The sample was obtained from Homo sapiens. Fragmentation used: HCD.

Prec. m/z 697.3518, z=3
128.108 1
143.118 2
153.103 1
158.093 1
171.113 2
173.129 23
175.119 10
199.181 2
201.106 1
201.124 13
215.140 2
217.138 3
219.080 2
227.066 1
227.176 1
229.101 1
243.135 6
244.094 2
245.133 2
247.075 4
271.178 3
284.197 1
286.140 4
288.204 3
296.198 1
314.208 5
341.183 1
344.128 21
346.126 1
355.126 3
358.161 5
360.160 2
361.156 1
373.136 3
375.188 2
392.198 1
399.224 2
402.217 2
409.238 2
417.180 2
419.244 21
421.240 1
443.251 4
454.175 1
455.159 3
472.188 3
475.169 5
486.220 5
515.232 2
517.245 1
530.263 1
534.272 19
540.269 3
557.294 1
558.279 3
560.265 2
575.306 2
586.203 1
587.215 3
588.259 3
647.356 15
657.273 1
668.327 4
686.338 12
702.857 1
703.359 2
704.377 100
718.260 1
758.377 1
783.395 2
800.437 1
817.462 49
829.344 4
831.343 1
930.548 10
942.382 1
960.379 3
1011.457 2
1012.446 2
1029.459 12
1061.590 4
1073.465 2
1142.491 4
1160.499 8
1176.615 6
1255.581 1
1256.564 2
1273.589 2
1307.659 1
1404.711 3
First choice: SILEDQPMDMLLGLDMLR, 99%
Mods: none | Chemical formula: C89H152N22O29S3 | Bond coverage: 16 of 17 | Taxon: Homo sapiens | Observed mass: 2089.034 Da
Fragment assignments: 704.377 (y(6)) | 817.462 (y(7)) | 173.129 (a(2)) | 419.244 (y(3)) | 344.128 (internal-PMD) | 534.272 (y(4)) | 647.356 (y(5)) | 201.124 (b(2)) | 1029.459 (b(9)) | 686.338 (b(6)) | 175.119 (y(1)) | 930.548 (y(8)) | 1160.499 (b(10)) | 243.135 (internal-LE) | 1176.615 (y(10)) | 314.208 (b(3)) | 358.161 (internal-LED) | 475.169 (internal-PMDM) | 486.220 (internal-LEDQ) | 443.251 (b(4)) | 668.327 (b(6)-H2O) | 1061.590 (y(9)) | 247.075 (internal-MD) | 1142.491 (b(10)-H2O) | 286.140 (internal-GLD) | 1404.711 (y(12)) | 288.204 (y(2)) | 472.188 (internal-DQPM) | 373.136 (internal-EDQ) | 217.138 (internal-ML-CO) | 558.279 (b(5)) | 271.178 (y(2)-NH3) | 540.269 (b(5)-H2O) | 355.126 (internal-EDQ-H2O) | 215.140 (internal-LE-CO) | 244.094 (internal-DQ) | 199.181 (internal-IL-CO) | 171.113 (internal-LG) | 360.160 (internal-DML) | 1273.589 (b(11)) | 409.238 (y(7)^2) | 245.133 (internal-ML) | 143.118 (internal-LG-CO) | 1011.457 (b(9)-H2O) | 703.359 (y(12)^2 isotope) | 219.080 (internal-MD-CO) | 417.180 (internal-GLDM) | 402.217 (y(3)-NH3) | 399.224 (internal-LGLD) | 783.395 (b(7)) | 1256.564 (b(11)-NH3) | 296.198 (b(3)-H2O) | 201.106 (internal-PM-CO) | 227.176 (internal-IL) | 517.245 (y(4)-NH3) | 758.377 (y(13)-NH3^2) | 158.093 (y(1)-NH3) | 702.857 (y(12)^2) | 800.437 (y(7)-NH3) | 229.101 (internal-PM) | 284.197 (internal-LLG) | 1307.659 (y(11)) | 1255.581 (b(11)-H2O)